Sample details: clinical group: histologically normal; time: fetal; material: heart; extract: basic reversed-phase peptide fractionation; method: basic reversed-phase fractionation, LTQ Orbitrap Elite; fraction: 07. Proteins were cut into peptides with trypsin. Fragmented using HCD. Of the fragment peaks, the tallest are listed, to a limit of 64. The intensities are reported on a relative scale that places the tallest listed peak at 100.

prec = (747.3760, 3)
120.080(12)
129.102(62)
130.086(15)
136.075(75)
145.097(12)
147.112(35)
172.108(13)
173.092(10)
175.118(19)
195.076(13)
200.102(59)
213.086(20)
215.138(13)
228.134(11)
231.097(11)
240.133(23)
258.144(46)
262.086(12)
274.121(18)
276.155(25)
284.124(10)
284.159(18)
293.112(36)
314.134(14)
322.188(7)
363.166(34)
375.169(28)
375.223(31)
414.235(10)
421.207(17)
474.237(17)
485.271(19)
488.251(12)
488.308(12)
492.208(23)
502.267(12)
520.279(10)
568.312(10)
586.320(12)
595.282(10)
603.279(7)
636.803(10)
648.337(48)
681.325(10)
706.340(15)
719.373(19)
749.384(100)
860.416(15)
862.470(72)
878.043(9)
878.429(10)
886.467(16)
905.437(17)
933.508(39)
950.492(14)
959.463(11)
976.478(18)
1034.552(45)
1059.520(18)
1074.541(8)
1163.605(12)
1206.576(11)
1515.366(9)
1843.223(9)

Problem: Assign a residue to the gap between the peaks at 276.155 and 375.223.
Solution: A difference of 99.068 is observed; it matches valine (V), residue mass 99.068.

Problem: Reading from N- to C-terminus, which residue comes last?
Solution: Lysine, symbol K.

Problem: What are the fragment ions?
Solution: {"147.112": "y1+", "276.155": "y2+", "375.223": "y3+", "488.308": "y4+", "648.337": "y5+", "749.384": "y6+", "862.470": "y7+", "933.508": "y8+", "1034.552": "y9+", "1163.605": "y10+", "200.102": "b2+", "363.166": "b3+", "492.208": "b4+", "719.373": "b6+", "905.437": "b8+", "976.478": "b9+", "1206.576": "b11+", "129.102": "y1-H2O+", "130.086": "y1-NH3+", "258.144": "y2-H2O+", "603.279": "b5-NH3+", "1059.520": "b10-H2O+", "172.108": "a2+", "145.097": "int AT-CO", "173.092": "int AT", "213.086": "int TE-H2O", "215.138": "int LT", "231.097": "int TE", "262.086": "int TC(+57.02)", "274.121": "int C(+57.02)L", "293.112": "int YE", "375.169": "int LTC(+57.02)", "414.235": "int EKVG", "421.207": "int YEK", "474.237": "int TC(+57.02)LV", "488.251": "int LTC(+57.02)L", "520.279": "int VYEK", "136.075": "imm. Y"}

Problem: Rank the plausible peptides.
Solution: (+43.01)-GVYEKVGEATETALTC(+57.02)LVEK
Assignment confidence: 99%
Could also be: none

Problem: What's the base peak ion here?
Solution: The peak at m/z 749.384 comes from y6+, that is, the last 6 residues (TCLVEK), charge 1+.